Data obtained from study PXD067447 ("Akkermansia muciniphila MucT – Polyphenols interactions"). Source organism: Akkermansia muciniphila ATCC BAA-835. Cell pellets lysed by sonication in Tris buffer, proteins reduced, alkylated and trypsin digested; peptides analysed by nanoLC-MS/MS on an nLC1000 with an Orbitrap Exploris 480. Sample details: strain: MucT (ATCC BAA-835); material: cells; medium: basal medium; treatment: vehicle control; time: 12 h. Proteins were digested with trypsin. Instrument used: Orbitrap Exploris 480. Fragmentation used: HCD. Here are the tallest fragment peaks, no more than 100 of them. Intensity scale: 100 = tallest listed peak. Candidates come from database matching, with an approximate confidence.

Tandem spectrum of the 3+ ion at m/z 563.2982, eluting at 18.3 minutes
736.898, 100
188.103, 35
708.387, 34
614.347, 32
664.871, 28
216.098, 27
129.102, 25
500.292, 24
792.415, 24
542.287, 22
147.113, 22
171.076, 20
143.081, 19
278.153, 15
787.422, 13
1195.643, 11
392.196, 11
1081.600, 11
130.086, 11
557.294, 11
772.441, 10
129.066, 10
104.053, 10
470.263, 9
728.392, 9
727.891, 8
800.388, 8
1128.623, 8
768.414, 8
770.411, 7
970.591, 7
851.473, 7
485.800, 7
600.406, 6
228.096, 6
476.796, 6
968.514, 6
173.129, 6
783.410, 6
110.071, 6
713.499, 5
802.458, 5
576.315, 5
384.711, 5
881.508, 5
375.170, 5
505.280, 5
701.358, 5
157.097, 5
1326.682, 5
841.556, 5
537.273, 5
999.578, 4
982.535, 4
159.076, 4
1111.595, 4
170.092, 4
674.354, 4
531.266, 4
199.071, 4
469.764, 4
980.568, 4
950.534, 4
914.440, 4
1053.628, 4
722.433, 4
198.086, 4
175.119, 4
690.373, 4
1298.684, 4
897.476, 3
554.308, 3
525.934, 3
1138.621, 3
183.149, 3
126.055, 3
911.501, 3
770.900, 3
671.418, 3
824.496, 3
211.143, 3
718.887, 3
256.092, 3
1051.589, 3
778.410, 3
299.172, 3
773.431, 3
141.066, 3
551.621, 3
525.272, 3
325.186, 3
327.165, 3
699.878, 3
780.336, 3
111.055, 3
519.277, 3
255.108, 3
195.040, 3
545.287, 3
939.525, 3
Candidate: NTGSTVEARPVALNMK
Probability correct: 99%
Alternative assignments: none
Monoisotopic mass: 1686.8723 Da
Error: +0.3 ppm
Explained intensity: 56%
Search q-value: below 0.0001
Protein's organism: Akkermansia muciniphila
Measured neutral mass: 1686.873 Da
What each peak is: imm. M (104.053) | y1-H2O (129.102) | y1-NH3 (130.086) | internal-TG-H2O (141.066) | y1 (147.113) | internal-TG (159.076) | a2 (188.103) | b2-H2O (198.086) | b2-NH3 (199.071) | b2 (216.098) | b3-H2O (255.108) | b3-NH3 (256.092) | y2 (278.153) | internal-ALN (299.172) | y3-NH3 (375.170) | y3 (392.196) | y9++ (500.292) | y4 (505.280) | p-H2O+++ (557.294) | y5 (576.315) | y11++ (614.347) | y12++ (664.871) | y13-NH3++ (699.878) | y13++ (708.387) | y14-H2O++ (727.891) | y14-NH3++ (728.392) | y14++ (736.898) | y7 (772.441) | y15-H2O++ (778.410) | y15++ (787.422) | y9 (999.578) | y10-NH3 (1111.595) | y10 (1128.623)